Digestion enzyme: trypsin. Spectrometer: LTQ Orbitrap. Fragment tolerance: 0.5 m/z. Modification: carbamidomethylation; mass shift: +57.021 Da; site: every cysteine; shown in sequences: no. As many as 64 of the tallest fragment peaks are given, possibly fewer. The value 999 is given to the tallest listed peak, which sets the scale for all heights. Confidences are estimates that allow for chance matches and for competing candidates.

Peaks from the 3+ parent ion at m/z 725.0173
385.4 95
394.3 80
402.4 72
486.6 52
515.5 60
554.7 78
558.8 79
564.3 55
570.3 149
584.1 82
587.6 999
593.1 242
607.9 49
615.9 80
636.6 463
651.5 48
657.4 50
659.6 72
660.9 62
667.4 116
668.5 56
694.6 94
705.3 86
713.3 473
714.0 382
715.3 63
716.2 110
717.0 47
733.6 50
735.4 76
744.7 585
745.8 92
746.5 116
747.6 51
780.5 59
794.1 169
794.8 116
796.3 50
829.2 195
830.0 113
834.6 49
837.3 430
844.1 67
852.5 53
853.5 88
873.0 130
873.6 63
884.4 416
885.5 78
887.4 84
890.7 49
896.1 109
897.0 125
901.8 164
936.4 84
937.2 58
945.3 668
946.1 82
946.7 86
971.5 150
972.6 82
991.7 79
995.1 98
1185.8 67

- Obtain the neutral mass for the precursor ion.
  Neutral mass: 2172.030 Da; formula: (m/z − 1.00728) × 3.

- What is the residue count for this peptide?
  22 amino acid residues.

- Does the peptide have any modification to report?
  Yes. On the peptide: phosphorylation on S19.

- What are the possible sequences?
  #1 QGVSGSAVTDGSRPGAPPS[+79.9663]PLR - almost certain, 99%

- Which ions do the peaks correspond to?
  [(385.4, "y3"), (746.5, "y6"), (971.5, "y9"), (486.6, "y9++"), (607.9, "y11++"), (636.6, "y12++"), (744.7, "y14++"), (794.1, "y15++"), (873.0, "y17++"), (901.8, "y18++"), (945.3, "y19++"), (873.6, "y9-H3PO4"), (558.8, "y11-H3PO4++"), (780.5, "y16-H3PO4++"), (852.5, "y18-H3PO4++"), (896.1, "y19-H3PO4++"), (570.3, "b7-NH3"), (884.4, "b10-H2O"), (593.1, "b13-H2O++"), (587.6, "b7 or y12-H3PO4++"), (747.6, "y6 isotope"), (972.6, "y9 isotope")]

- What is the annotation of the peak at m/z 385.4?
  The peak at m/z 385.4 is the ion y3, which here means the last 3 residues (PLR), charge 1+.

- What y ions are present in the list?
  y3, y6, y9, y11, y12, y14, y15, y17, y18 and y19.

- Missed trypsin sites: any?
  No, none.